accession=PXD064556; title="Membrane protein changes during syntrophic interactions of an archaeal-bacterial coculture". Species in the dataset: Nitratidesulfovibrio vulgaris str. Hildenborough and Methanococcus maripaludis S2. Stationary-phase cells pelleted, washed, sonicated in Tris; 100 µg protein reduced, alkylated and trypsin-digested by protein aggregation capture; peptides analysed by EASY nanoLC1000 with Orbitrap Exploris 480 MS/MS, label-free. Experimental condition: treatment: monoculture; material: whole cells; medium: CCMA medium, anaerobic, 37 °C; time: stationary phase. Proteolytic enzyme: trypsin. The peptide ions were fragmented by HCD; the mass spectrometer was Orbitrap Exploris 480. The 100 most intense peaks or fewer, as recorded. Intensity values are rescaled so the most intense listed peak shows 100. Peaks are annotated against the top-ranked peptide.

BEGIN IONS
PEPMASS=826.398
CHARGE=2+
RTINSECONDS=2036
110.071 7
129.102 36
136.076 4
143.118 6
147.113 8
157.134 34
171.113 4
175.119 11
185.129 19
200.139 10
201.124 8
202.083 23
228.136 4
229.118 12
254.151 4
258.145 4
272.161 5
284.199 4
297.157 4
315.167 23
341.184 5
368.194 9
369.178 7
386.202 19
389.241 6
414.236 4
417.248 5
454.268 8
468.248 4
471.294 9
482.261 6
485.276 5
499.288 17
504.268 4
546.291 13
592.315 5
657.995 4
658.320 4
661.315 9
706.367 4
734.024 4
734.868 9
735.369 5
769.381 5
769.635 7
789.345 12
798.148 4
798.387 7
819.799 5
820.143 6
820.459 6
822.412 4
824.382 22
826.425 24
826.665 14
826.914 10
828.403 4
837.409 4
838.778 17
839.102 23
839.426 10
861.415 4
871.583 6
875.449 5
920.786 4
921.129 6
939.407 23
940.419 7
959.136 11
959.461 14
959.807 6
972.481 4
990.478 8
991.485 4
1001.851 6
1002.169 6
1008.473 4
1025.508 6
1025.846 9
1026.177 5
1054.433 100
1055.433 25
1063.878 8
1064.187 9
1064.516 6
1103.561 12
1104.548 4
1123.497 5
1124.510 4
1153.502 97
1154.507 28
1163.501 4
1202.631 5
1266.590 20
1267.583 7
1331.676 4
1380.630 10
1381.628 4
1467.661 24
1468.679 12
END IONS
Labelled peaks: y1 (175.119) | y3 (417.248) | y4 (546.291) | y5 (661.315) | y6 (824.382) | y7 (939.407) | y8 (1054.433) | y9 (1153.502) | y10 (1266.590) | y11 (1380.630) | y12 (1467.661) | b2 (185.129) | b3 (272.161) | b4 (386.202) | b5 (499.288) | b3-H2O (254.151) | b4-H2O (368.194) | b4-NH3 (369.178) | b5-NH3 (482.261) | a2 (157.134) | a5 (471.294) | internal-NL-CO (200.139) | internal-IS (201.124) | internal-SN (202.083) | internal-NL (228.136) | internal-ISN-H2O (297.157) | internal-ISN (315.167) | internal-SNLV (414.236) | Y immonium (136.076) | y8 M+1 (1055.433) | y9 M+1 (1154.507) | y10 M+1 (1267.583) | y11 M+1 (1381.628)
First choice: AISNLVDDYDELER
P(correct): 0.99
Modifications: none | Formula: C70H110N18O28 | Monoisotopic mass: 1650.7737 Da | Share of listed intensity explained: 55% | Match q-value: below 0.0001 | From protein: Lysine--tRNA ligase (lysS, P0CW67) | Residues: 320-333 | Taxon: Methanococcus maripaludis | Neutral mass: 1650.781 Da